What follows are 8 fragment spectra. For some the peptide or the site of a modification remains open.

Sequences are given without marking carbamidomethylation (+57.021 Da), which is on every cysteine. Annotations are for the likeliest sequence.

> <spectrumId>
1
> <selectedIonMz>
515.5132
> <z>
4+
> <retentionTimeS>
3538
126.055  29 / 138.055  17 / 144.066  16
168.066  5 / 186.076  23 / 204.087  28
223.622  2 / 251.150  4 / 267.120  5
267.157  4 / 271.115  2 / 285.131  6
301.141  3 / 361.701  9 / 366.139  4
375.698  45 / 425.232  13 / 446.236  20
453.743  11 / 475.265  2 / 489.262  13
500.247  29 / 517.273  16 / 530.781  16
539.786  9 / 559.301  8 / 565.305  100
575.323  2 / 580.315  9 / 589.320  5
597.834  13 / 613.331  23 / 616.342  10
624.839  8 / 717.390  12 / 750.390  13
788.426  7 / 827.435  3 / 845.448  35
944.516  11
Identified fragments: 138.055 ox HexNAc fragment, 144.066 ox HexNAc fragment, 168.066 ox HexNAc-2H2O, 186.076 ox HexNAc-H2O, 204.087 ox HexNAc, 223.622 y4^2, 251.150 internal-LH, 366.139 ox HexHexNAc, 375.698 b6^2, 425.232 b7^2, 446.236 y4, 453.743 b8^2, 489.262 b9^2, 500.247 b4, 517.273 y5, 530.781 b10-H2O^2, 539.786 b10^2, 565.305 Y0^3, 580.315 b11-H2O^2, 589.320 b11^2, 597.834 y12^2, 613.331 b5, 616.342 y6, 624.839 b12^2, 717.390 y7, 750.390 b6, 788.426 y8, 827.435 y9-H2O, 845.448 y9, 944.516 y10
First choice: RVEDLHVGATVAPSSR plus O-linked sugar of composition HexNAc1Hex1 (+365.132 Da), site not determined
Confidence in the match: 90%
Also possible: n/a

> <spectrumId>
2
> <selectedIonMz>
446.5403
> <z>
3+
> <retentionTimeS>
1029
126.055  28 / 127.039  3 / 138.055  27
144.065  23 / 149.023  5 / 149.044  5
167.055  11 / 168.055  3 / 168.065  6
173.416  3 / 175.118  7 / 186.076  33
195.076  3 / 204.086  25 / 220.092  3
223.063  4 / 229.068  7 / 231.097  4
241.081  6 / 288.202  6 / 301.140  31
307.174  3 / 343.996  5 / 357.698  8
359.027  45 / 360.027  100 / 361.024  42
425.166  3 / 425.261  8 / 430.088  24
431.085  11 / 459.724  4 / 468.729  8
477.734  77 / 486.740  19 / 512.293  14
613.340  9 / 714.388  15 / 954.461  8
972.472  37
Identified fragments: 138.055 ox HexNAc fragment, 144.065 ox HexNAc fragment, 168.065 ox HexNAc-2H2O, 175.118 y1, 186.076 ox HexNAc-H2O, 204.086 ox HexNAc, 231.097 a2, 241.081 b2-H2O, 288.202 y2, 307.174 y5^2, 357.698 y6^2, 425.261 y3, 486.740 Y0^2, 512.293 y4, 613.340 y5, 714.388 y6, 972.472 Y0
First choice: EETTSHLR plus O-linked sugar of composition HexNAc1Hex1 (+365.132 Da), site not determined
Confidence in the match: 90%
Also possible: n/a

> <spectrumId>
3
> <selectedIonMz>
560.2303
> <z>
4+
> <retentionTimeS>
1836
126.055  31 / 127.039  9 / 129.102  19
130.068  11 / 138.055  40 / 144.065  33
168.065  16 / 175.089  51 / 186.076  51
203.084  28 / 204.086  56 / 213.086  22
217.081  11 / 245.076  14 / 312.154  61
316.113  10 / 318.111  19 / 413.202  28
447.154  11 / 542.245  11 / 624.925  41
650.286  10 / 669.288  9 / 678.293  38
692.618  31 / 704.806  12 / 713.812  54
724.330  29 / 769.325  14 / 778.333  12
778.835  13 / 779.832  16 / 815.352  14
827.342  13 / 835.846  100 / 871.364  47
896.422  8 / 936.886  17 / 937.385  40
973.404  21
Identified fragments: -
First choice: unidentified

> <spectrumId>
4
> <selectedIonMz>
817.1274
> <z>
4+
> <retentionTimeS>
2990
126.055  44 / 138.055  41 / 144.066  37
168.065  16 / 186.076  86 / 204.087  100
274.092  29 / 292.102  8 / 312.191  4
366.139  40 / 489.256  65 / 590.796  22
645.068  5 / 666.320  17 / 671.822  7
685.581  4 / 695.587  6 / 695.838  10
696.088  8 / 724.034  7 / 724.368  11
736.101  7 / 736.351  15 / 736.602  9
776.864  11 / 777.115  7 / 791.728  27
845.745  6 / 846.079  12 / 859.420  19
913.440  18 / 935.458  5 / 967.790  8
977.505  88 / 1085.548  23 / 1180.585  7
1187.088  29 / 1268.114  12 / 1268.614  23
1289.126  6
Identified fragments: -
First choice: unidentified

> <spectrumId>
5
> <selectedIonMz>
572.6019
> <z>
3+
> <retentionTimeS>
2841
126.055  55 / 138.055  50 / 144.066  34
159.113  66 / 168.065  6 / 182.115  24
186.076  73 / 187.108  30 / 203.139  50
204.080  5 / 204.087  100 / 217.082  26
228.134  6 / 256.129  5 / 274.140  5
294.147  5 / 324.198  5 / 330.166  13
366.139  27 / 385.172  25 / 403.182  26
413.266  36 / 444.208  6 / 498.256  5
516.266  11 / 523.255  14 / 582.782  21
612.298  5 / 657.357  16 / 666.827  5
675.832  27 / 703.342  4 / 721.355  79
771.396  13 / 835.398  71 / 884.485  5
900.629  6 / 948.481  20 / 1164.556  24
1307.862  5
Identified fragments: 138.055 ox HexNAc fragment, 144.066 ox HexNAc fragment, 159.113 a2, 168.065 ox HexNAc-2H2O, 186.076 ox HexNAc-H2O, 187.108 b2, 204.087 ox HexNAc, 217.082 internal-SE, 228.134 internal-IN, 256.129 b3-H2O, 274.140 b3, 294.147 y2, 330.166 internal-SEI, 366.139 ox HexHexNAc, 385.172 b4-H2O, 403.182 b4, 444.208 internal-SEIN, 498.256 b5-H2O, 516.266 b5, 523.255 y4, 582.782 y10^2, 612.298 b6-H2O, 657.357 y6-CH4SO, 675.832 Y0^2, 703.342 y6-H2O, 721.355 y6, 771.396 y7-CH4SO, 835.398 y7, 884.485 y8-CH4SO, 948.481 y8, 1164.556 y10
First choice: SVSEINPTTQM[+15.9949]K plus O-linked sugar of composition HexNAc1Hex1 (+365.132 Da), site not determined
Confidence in the match: 90%
Also possible: n/a

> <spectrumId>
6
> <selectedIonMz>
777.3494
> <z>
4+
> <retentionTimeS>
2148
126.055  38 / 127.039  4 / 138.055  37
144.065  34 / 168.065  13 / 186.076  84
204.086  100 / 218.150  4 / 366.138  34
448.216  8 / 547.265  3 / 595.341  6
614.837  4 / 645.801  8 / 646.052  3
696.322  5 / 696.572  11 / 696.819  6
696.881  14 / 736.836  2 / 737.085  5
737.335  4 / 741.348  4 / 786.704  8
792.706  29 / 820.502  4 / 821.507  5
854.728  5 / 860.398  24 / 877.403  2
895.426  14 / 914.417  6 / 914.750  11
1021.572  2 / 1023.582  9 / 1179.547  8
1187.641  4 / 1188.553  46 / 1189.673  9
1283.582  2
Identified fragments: -
First choice: unknown

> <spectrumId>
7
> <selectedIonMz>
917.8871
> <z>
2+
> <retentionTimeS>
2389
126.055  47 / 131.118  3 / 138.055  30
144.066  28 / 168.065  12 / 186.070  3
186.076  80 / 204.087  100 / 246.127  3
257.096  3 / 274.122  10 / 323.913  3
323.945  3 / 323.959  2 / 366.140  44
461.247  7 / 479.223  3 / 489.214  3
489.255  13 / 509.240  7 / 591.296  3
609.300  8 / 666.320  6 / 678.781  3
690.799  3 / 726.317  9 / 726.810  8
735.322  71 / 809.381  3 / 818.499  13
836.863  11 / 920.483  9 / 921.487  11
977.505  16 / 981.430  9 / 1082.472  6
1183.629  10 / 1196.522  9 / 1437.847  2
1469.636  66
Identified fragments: 138.055 ox HexNAc fragment, 144.066 ox HexNAc fragment, 168.065 ox HexNAc-2H2O, 186.076 ox HexNAc-H2O, 204.087 ox HexNAc, 246.127 a2, 274.122 b2, 366.140 ox HexHexNAc, 489.214 b4, 509.240 y4, 678.781 y12^2, 735.322 Y0^2, 809.381 y7, 836.863 Y1^2, 981.430 y9, 1082.472 y10, 1196.522 y11, 1469.636 Y0
First choice: LCNTGDNSVCTTK plus O-linked sugar of composition HexNAc1Hex1 (+365.132 Da), site not determined
Confidence in the match: 90%
Also possible: n/a

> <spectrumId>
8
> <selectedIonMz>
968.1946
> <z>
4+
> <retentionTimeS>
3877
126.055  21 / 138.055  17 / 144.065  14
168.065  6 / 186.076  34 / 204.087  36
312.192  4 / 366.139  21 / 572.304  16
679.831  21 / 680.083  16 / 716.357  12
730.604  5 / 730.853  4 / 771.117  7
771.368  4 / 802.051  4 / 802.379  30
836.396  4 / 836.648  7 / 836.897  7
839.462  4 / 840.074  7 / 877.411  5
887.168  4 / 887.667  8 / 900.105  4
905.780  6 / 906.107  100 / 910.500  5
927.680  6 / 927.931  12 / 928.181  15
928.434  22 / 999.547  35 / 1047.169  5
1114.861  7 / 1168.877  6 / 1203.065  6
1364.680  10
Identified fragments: -
First choice: no peptide assigned

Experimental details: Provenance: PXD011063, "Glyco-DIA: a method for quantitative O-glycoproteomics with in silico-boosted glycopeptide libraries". Species: Homo sapiens. Sample conditions: material: serum; depletion: top 12 abundant proteins depleted; extract: Jacalin lectin enrichment (T/Tn glycopeptides), high-pH fractionated. Digestion was done with trypsin. Data were collected with HCD fragmentation on Orbitrap Fusion.